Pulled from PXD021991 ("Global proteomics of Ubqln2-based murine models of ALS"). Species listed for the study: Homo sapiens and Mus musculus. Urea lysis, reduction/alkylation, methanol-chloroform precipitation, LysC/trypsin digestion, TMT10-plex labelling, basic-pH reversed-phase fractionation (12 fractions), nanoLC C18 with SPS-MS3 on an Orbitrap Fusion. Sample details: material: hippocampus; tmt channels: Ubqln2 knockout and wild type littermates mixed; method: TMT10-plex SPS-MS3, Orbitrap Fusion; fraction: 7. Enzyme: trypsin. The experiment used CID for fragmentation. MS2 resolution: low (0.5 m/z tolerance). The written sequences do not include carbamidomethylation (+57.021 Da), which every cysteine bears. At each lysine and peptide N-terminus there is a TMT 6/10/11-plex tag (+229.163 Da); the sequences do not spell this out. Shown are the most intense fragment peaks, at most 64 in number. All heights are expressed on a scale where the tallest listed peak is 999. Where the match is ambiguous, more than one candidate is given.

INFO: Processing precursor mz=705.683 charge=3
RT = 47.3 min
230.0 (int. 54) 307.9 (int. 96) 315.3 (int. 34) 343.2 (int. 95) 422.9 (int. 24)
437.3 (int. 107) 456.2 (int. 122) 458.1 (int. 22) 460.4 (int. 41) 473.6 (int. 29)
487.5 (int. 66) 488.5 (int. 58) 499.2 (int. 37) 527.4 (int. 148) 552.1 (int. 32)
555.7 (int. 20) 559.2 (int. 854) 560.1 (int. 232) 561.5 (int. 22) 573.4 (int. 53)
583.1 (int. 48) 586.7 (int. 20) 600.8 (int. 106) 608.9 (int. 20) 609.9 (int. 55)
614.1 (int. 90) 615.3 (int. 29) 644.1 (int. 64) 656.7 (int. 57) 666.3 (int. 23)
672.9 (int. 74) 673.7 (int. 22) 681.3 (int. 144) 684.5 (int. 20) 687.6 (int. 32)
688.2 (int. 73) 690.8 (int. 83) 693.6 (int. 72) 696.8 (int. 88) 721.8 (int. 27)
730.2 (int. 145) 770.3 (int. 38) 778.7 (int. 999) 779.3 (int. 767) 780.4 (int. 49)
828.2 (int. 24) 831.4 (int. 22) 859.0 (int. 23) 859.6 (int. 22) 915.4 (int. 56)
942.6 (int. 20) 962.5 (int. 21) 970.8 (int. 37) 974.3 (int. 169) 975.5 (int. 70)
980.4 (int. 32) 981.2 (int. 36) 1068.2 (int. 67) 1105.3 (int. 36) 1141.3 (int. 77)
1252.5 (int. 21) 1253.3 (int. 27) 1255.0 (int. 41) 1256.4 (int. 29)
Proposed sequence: LRDACEPESGPDPSTVR [almost certain, 99%]
PTMs: only the fixed ones; Calculated monoisotopic mass: 2114.0265 Da; Intensity explained: 53%; Cleavages seen: 8 of 16; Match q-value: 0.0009; Species: Mus musculus; Neutral mass: 2114.027 Da
Fragment assignments:
230.0 (int. 54) [none] 307.9 (int. 96) [b3 2+] 315.3 (int. 34) [none] 343.2 (int. 95) [b1 or b4 2+] 422.9 (int. 24) [none]
437.3 (int. 107) [none] 456.2 (int. 122) [none] 458.1 (int. 22) [y9 2+] 460.4 (int. 41) [none] 473.6 (int. 29) [none]
487.5 (int. 66) [none] 488.5 (int. 58) [none] 499.2 (int. 37) [b2] 527.4 (int. 148) [b7-H2O 2+] 552.1 (int. 32) [none]
555.7 (int. 20) [none] 559.2 (int. 854) [y5] 560.1 (int. 232) [y5 isotope] 561.5 (int. 22) [none] 573.4 (int. 53) [none]
583.1 (int. 48) [none] 586.7 (int. 20) [none] 600.8 (int. 106) [b8 2+] 608.9 (int. 20) [none] 609.9 (int. 55) [none]
614.1 (int. 90) [b3] 615.3 (int. 29) [b3 isotope] 644.1 (int. 64) [b9 2+] 656.7 (int. 57) [none] 666.3 (int. 23) [none]
672.9 (int. 74) [b10 2+] 673.7 (int. 22) [none] 681.3 (int. 144) [none] 684.5 (int. 20) [none] 687.6 (int. 32) [none]
688.2 (int. 73) [none] 690.8 (int. 83) [none] 693.6 (int. 72) [none] 696.8 (int. 88) [none] 721.8 (int. 27) [none]
730.2 (int. 145) [none] 770.3 (int. 38) [none] 778.7 (int. 999) [b12 2+] 779.3 (int. 767) [none] 780.4 (int. 49) [none]
828.2 (int. 24) [none] 831.4 (int. 22) [none] 859.0 (int. 23) [none] 859.6 (int. 22) [none] 915.4 (int. 56) [y9]
942.6 (int. 20) [none] 962.5 (int. 21) [none] 970.8 (int. 37) [b16 2+] 974.3 (int. 169) [b6] 975.5 (int. 70) [b6 isotope]
980.4 (int. 32) [none] 981.2 (int. 36) [none] 1068.2 (int. 67) [none] 1105.3 (int. 36) [none] 1141.3 (int. 77) [y11]
1252.5 (int. 21) [none] 1253.3 (int. 27) [none] 1255.0 (int. 41) [none] 1256.4 (int. 29) [none]